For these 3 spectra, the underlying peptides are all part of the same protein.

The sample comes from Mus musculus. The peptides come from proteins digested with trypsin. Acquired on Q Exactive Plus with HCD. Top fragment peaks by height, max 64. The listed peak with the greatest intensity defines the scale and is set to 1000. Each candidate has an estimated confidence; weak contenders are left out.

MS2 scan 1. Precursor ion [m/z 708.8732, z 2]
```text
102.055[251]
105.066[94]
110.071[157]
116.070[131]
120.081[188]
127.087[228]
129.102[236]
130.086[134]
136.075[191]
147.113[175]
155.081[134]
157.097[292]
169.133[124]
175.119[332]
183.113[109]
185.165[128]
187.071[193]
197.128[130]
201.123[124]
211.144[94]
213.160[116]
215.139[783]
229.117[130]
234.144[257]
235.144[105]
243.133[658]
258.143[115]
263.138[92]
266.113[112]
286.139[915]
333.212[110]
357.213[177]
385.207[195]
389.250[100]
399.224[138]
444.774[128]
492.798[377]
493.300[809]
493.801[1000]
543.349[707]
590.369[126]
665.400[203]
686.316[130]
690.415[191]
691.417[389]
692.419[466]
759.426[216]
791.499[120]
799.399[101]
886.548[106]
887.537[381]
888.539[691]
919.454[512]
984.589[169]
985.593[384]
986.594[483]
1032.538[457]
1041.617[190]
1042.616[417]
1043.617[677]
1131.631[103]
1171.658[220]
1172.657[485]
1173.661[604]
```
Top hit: VGEVLC[+57.0215]TDPLVSK
How sure: 99%
Fragment annotation: {"147.11": "y1", "234.14": "y2", "333.21": "y3", "543.35": "y5", "759.43": "y7", "919.45": "y8", "1032.54": "y9", "157.10": "b2", "286.14": "b3", "385.21": "b4", "130.09": "y1-NH3", "129.10": "a2", "258.14": "a3", "357.21": "a4", "399.22": "int. GEVL", "102.06": "immonium E"}

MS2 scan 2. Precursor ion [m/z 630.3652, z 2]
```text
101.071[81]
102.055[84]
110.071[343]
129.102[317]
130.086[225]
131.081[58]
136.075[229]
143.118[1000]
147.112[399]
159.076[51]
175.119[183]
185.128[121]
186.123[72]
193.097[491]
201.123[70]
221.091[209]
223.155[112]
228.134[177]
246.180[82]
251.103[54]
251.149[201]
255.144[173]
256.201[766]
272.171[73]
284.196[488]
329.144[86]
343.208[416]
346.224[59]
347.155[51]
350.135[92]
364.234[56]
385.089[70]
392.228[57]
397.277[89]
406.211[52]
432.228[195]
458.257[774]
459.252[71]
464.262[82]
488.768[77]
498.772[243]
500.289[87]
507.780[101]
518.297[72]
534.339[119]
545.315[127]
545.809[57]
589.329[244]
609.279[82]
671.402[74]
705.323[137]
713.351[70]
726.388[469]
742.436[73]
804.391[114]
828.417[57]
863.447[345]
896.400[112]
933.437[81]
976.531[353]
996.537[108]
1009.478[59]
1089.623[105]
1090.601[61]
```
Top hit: [+57.0215]-ILLHHAANSVK
How sure: 85%
Fragment annotation: {"147.11": "y1", "246.18": "y2", "518.30": "y5", "589.33": "y6", "726.39": "y7", "863.45": "y8", "432.23": "y8^2", "976.53": "y9", "488.77": "y9^2", "1089.62": "y10", "545.32": "y10^2", "284.20": "b2", "397.28": "b3", "534.34": "b4", "671.40": "b5", "742.44": "b6", "464.26": "b8^2", "507.78": "b9^2", "129.10": "y1-H2O", "130.09": "y1-NH3", "500.29": "y5-H2O", "996.54": "b9-H2O", "498.77": "b9-H2O^2", "143.12": "a1", "256.20": "a2", "223.16": "int. LH-CO", "251.15": "int. LH", "364.23": "int. LLH", "110.07": "immonium H"}

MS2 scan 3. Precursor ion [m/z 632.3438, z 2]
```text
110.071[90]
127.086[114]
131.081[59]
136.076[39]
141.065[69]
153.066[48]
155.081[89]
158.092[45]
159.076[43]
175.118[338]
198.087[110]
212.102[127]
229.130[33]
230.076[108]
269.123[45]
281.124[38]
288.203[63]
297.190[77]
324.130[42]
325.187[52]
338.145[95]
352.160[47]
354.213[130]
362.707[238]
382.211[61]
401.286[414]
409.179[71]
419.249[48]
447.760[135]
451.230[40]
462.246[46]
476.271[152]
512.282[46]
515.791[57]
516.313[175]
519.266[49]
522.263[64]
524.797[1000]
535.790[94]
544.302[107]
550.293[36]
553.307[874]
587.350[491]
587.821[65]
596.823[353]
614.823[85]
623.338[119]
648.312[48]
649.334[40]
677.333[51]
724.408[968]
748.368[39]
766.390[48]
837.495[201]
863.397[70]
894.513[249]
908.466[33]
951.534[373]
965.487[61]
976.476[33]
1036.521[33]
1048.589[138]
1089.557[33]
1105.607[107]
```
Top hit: ASGPGGLHADLLR
How sure: 99%
Fragment annotation: {"175.12": "y1", "288.20": "y2", "401.29": "y3", "516.31": "y4", "587.35": "y5", "724.41": "y6", "362.71": "y6^2", "837.50": "y7", "419.25": "y7^2", "894.51": "y8", "447.76": "y8^2", "951.53": "y9", "476.27": "y9^2", "1048.59": "y10", "524.80": "y10^2", "1105.61": "y11", "553.31": "y11^2", "596.82": "y12^2", "159.08": "b2", "677.33": "b8", "748.37": "b9", "863.40": "b10", "976.48": "b11", "1089.56": "b12", "158.09": "y1-NH3", "515.79": "y10-H2O^2", "544.30": "y11-H2O^2", "587.82": "y12-H2O^2", "141.07": "b2-H2O", "198.09": "b3-H2O", "352.16": "b5-H2O", "409.18": "b6-H2O", "522.26": "b7-H2O", "131.08": "a2", "623.34": "precursor-H2O^2", "127.09": "int. GP-CO", "155.08": "int. GP", "212.10": "int. GPG", "269.12": "int. GPGG", "324.13": "int. HAD", "325.19": "int. PGGL", "462.25": "int. PGGLH", "110.07": "immonium H"}

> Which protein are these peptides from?
Succinate-semialdehyde dehydrogenase, mitochondrial (Aldh5a1, Q8BWF0).

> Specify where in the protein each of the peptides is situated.
ASGPGGLHADLLR (36-48), VGEVLCTDPLVSK (255-267), ILLHHAANSVK (279-289).

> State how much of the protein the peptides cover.
37/523 residues (7%).